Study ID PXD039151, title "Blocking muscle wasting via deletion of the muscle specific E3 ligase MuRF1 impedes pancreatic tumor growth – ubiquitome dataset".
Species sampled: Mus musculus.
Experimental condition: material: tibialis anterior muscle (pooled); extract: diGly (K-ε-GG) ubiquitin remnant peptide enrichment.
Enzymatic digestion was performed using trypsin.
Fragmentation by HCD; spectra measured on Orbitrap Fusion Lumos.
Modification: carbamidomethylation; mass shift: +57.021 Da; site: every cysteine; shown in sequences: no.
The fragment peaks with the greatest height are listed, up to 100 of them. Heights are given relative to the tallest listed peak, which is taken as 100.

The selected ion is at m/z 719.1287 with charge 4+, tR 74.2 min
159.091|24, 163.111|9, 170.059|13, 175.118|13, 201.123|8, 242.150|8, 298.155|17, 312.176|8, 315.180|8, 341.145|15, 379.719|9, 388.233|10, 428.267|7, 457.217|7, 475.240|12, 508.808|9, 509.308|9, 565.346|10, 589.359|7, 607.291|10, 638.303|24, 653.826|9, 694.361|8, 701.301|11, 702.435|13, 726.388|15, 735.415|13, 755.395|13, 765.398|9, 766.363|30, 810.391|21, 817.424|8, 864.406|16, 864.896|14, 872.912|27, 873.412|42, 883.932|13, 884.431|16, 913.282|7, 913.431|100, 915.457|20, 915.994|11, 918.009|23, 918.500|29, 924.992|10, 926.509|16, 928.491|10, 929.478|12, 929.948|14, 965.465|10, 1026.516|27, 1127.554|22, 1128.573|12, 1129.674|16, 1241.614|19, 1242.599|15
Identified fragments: y1 at 175.118; y2 at 312.176; y3 at 475.240; y4 at 638.303; y5 at 766.363; y6 at 913.431; y6++ at 457.217; y7 at 1026.516; y8 at 1127.554; y9 at 1241.614; y13++ at 872.912; b2 at 315.180; b3 at 428.267; b6++ at 388.233; b8++ at 508.808; b9 at 1129.674; b9++ at 565.346; b12++ at 735.415; y13-NH3++ at 864.406; b2-NH3 at 298.155; b6-NH3++ at 379.719; b15-NH3++ at 915.994; int. LQ at 242.150; int. PEN at 341.145; imm. W at 159.091; b8++ isotope at 509.308; y13++ isotope at 873.412
Proposed sequence: WKLPHLLQLPENYNTIFQYYHR - almost certain
Modified residues: none
Molecular formula: C138H197N35O33
Theoretical neutral mass: 2872.4813 Da
Precursor mass error: +1.5 ppm
Intensity explained: 58%
Cleavages seen: 15 of 21
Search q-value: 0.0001
Taxon: Mus musculus
Order not fixed by the main ion series: W1-K2, P4-L6, L7-Q8, P10-N12